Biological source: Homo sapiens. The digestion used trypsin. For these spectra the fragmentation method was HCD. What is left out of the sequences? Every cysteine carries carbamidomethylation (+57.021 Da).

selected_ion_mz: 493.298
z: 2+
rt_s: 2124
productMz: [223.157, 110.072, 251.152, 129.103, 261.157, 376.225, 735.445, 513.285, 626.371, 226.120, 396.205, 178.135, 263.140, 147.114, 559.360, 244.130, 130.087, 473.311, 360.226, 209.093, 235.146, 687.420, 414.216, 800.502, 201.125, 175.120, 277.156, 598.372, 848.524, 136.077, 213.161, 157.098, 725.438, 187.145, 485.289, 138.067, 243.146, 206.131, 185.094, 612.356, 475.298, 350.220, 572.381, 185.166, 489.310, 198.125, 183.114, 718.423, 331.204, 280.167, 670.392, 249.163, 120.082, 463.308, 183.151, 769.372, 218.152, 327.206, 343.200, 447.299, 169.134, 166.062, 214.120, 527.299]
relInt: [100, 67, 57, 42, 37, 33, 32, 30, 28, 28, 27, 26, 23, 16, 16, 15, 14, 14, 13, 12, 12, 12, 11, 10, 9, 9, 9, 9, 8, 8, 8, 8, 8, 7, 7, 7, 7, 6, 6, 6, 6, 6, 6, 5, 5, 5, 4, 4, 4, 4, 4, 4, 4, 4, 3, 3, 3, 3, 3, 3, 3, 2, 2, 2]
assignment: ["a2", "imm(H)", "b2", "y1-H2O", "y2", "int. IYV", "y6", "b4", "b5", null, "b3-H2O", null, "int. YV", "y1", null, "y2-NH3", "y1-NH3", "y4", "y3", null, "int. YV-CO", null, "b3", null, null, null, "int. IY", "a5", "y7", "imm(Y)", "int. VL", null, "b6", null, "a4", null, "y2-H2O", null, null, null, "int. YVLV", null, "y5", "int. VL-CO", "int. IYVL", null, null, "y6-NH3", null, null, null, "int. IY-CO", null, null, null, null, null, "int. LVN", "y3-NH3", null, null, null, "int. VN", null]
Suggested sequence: HIYVLVNK
Probability correct: 99%
Other contenders: none close
Backbone bonds with an ion: 7 of 7; Taxon: Homo sapiens; Precursor neutral mass: 984.581 Da